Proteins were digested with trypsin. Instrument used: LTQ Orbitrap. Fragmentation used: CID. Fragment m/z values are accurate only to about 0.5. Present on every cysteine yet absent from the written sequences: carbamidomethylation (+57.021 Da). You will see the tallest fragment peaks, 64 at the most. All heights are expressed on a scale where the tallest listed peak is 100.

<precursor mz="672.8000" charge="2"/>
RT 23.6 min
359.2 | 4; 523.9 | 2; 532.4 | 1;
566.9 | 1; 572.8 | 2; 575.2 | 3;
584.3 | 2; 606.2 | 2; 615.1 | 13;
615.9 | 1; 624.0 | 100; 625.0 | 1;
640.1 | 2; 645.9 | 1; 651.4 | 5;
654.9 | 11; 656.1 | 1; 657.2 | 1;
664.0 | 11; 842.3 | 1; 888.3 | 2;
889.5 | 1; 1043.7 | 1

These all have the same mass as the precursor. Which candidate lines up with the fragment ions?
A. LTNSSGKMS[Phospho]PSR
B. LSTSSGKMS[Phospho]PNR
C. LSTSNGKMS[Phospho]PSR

Option C.

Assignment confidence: 95%
Marked peaks: 359.2 y3; 572.8 y10²⁺; 624.0 prec-H3PO4²⁺; 664.0 prec-H2O²⁺; 888.3 b9-H3PO4; 889.5 b9-H3PO4 13C